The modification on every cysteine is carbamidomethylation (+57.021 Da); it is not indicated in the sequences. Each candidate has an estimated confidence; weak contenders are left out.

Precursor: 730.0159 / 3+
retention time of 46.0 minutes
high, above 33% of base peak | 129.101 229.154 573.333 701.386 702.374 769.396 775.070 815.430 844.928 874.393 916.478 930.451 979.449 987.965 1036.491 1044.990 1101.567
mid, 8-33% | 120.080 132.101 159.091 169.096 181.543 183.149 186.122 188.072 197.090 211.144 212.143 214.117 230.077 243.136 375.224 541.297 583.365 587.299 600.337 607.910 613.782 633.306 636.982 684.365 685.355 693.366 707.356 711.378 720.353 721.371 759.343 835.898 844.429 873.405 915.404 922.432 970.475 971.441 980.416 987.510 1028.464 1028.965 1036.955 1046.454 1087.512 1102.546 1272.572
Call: VNDGDMRLADGGATNQGRVEI (confidence 0.99)
Elemental formula: C87H146N30O34S
Theoretical neutral mass: 2187.0338 Da
Matched intensity: 49%
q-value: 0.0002
Protein: Galectin-3-binding protein (LGALS3BP, Q08380)
Protein positions: 19-39
Neutral mass: 2187.026 Da
Fragment matches: 132.101 = y1, 186.122 = a2, 197.090 = b2-NH3, 214.117 = b2, 230.077 = int ND, 243.136 = y2-H2O, 573.333 = y5, 684.365 = y6-NH3, 701.386 = y6, 815.430 = y7, 835.898 = y16-NH3²⁺, 844.429 = y16²⁺, 844.928 = y16²⁺ isotope, 916.478 = y8, 930.451 = y18²⁺, 970.475 = y9-NH3, 979.449 = y19-NH3²⁺, 987.510 = y9, 987.965 = y19²⁺, 1028.965 = b20²⁺, 1036.491 = y20-NH3²⁺, 1044.990 = y20²⁺, 1101.567 = y11, 1272.572 = b13

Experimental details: Sample: Homo sapiens. Tear proteins reduced (DTT) and alkylated (IAA), passed through 10 kDa filter; filtrate peptides desalted on Strata-X SPE; nanoLC on Ultimate3000 with Orbitrap Eclipse, HCD-product-dependent ETD/EThcD; Byonic search. The spectra come from peptides that were not subjected to protease digestion. The instrument in this experiment was Orbitrap Eclipse; ions were fragmented by HCD.